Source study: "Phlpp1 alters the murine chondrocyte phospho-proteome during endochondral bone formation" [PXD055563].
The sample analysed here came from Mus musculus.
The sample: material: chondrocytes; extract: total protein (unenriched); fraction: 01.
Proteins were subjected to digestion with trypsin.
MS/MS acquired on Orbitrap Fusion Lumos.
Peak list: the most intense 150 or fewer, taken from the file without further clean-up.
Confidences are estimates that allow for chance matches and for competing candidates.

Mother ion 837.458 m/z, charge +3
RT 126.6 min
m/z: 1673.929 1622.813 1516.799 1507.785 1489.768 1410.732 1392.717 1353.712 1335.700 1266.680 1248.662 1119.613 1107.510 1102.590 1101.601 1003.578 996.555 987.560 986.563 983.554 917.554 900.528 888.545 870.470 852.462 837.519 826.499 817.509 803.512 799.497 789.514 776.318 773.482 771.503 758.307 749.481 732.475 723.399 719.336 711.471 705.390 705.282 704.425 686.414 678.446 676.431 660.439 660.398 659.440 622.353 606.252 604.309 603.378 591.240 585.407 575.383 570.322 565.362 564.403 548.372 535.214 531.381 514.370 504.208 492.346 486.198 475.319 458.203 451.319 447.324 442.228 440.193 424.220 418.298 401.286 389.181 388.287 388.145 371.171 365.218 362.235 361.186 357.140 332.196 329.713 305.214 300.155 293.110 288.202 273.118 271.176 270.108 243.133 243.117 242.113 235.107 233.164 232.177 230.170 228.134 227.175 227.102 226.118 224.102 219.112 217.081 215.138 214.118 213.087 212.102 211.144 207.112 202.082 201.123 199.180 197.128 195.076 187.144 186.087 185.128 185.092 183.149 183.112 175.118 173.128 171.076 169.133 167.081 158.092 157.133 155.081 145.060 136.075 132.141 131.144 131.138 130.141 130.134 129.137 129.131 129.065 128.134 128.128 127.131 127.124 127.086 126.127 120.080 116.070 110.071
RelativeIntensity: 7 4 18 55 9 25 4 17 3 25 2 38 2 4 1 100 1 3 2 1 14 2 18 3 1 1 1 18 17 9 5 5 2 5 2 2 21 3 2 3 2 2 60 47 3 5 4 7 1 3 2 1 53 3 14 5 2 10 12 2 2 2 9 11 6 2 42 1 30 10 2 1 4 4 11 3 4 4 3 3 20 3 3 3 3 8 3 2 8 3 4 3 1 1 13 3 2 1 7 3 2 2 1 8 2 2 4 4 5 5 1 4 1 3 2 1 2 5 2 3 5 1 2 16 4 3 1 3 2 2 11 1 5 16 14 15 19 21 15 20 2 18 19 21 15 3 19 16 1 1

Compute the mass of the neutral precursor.
2509.352 Da, i.e. (m/z − 1.00728) × 3.

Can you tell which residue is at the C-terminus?
R (arginine).

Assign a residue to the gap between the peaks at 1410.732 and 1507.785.
The interval measures 97.053 and matches proline (P), residue mass 97.053.

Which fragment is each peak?
imm(F) 120.08 | reporter 126.13 | PG-CO internal 127.09 | reporter 127.12 | reporter 127.13 | reporter 128.13 | reporter 128.13 | reporter 129.13 | reporter 129.14 | reporter 130.13 | reporter 130.14 | reporter 131.14 | reporter 131.14 | reporter 132.14 | GS internal 145.06 | PG internal 155.08 | LA-CO internal 157.13 | y1-NH3 158.09 | y1 175.12 | DP-CO internal 185.09 | LA internal 185.13 | NA internal 186.09 | TL-CO internal 187.14 | TL-H2O internal 197.13 | LL-CO internal 199.18 | SN internal 202.08 | SF-CO internal 207.11 | DP internal 213.09 | TL internal 215.14 | AF internal 219.11 | PGS-H2O internal 224.10 | LL internal 227.18 | SF internal 235.11 | PGS internal 242.11 | PGS internal M+1 243.12 | DPG internal 270.11 | y2-NH3 271.18 | SNA internal 273.12 | y2 288.20 | LAD internal 300.16 | intact tag 305.21 | FAL internal 332.20 | DPGS internal 357.14 | b1 362.24 | DSNA internal 388.15 | PGSF internal 389.18 | y3 401.29 | a2 447.32 | b2 475.32 | PGSFD internal 504.21 | y4 514.37 | a3 575.38 | y5 585.41 | PGSFDS internal 591.24 | b3 603.38 | a4 676.43 | b4-H2O 686.41 | b4 704.43 | y6 732.48 | a5 789.51 | b5-H2O 799.50 | y7 803.51 | b5 817.51 | b6 888.55 | y8-NH3 900.53 | y8 917.55 | y9-NH3 987.56 | b7 1003.58 | y10-H2O 1101.60 | y10-NH3 1102.59 | y10 1119.61 | y11-H2O 1248.66 | y11 1266.68 | y12-H2O 1335.70 | y12 1353.71 | y13-H2O 1392.72 | y13 1410.73 | y14 1507.79 | y15 1622.81

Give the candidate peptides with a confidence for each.
(tmtpro)-GIQTLADPGSFDSNAFALLLR, probability 99%

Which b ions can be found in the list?
b1, b2, b3, b4, b5, b6 and b7.